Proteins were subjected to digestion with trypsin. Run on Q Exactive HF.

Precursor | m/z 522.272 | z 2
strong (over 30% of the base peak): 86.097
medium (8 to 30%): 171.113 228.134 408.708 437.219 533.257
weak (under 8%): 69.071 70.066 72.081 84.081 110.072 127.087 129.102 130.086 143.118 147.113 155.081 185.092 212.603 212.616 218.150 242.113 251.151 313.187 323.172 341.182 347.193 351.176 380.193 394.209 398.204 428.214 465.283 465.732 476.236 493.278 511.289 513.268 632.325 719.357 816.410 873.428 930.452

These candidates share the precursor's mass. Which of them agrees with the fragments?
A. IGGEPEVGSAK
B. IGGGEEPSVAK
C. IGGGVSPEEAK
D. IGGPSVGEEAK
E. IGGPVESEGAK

D, peptide IGGPSVGEEAK.

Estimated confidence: 99%
Matched peaks: immonium L/I = 86.097, y5 = 533.257, b2 = 171.113, y8++ = 408.708, y9++ = 437.219, b3 = 228.134, y2 = 218.150, immonium P = 70.066, int(GP) = 155.081, y6 = 632.325, y10 = 930.452, y7 = 719.357, int(GP-CO) = 127.087, a2 = 143.118, y1 = 147.113, y8 = 816.410, int(GPS) = 242.113, y1-H2O = 129.102, b6-H2O = 493.278, y9 = 873.428, y3 = 347.193, y7-H2O++ = 351.176, b6 = 511.289, y9-H2O++ = 428.214, int(GPSV) = 341.182, int(PS) = 185.092, b5-H2O = 394.209, y4 = 476.236, y10++ = 465.732, immonium V = 72.081, y1-NH3 = 130.086, immonium K-NH3 = 84.081, precursor-H2O++ = 513.268